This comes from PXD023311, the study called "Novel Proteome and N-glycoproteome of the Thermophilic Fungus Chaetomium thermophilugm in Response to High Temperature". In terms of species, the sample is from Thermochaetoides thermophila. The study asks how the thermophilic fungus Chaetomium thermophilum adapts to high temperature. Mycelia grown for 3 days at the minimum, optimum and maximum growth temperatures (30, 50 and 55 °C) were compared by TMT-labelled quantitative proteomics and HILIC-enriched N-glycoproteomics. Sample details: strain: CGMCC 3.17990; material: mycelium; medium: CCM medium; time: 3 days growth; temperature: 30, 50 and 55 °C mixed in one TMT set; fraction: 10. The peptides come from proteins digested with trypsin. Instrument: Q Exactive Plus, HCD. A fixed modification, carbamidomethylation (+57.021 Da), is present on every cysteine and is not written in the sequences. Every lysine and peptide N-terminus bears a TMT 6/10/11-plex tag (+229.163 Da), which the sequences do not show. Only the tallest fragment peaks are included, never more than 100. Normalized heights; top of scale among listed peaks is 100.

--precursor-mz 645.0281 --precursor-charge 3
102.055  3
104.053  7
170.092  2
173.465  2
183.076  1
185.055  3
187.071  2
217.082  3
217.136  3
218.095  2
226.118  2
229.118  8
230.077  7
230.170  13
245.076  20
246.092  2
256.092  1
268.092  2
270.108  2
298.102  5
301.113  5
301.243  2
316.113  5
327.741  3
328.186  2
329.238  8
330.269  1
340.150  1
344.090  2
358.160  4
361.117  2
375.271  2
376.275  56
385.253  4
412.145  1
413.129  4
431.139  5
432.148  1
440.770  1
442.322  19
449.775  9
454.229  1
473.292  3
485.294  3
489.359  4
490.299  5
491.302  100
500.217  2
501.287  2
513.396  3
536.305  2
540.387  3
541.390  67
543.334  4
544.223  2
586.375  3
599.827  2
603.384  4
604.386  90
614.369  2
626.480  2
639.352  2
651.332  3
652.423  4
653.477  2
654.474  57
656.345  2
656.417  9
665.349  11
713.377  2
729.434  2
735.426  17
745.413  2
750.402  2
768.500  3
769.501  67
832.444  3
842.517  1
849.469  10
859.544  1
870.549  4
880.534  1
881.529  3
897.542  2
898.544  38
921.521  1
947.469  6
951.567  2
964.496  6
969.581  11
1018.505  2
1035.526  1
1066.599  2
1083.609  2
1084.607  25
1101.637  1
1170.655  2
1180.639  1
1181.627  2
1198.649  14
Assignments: imm(E) = 102.055, imm(M) = 104.053, internal AD = 187.071, internal DE-CO = 217.082, internal NM-CO = 218.095, internal ID = 229.118, internal DN = 230.077, intact tag = 230.170, internal DE = 245.076, internal NM = 246.092, internal DEA-H2O = 298.102, internal ADN = 301.113, a1 = 301.243, internal DEA = 316.113, internal VID = 328.186, b1 = 329.238, internal IDE-H2O = 340.150, internal IDE = 358.160, internal DNM = 361.117, y1 = 376.275, internal DEAD = 431.139, b2 = 442.322, y2-H2O = 473.292, y2 = 491.302, a3 = 513.396, b3 = 541.390, y3-H2O = 586.375, y3 = 604.386, a4 = 626.480, parent-NH3+++ = 639.352, b4 = 654.474, y4 = 735.426, b5 = 769.501, y5-NH3 = 832.444, y5 = 849.469, a6 = 870.549, b6-H2O = 880.534, b6 = 898.544, y6-NH3 = 947.469, b7-H2O = 951.567, y6 = 964.496, b7 = 969.581, y7-NH3 = 1018.505, y7 = 1035.526, b8-H2O = 1066.599, b8 = 1084.607, a9 = 1170.655, b9-H2O = 1180.639, b9-NH3 = 1181.627, b9 = 1198.649
Best candidate: VLVIDEADNMLDK
Reliability: 0.99
Modifications: only the fixed ones | Formula: C79[13C]8H147N17[15N]2O27S | Monoisotopic mass: 1932.0644 Da | Share of listed intensity explained: 84% | Bonds covered: 12 of 12 | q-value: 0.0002 | From protein: RNA helicase (CTHT_0052410, G0SDN5) | Position in protein: 317-329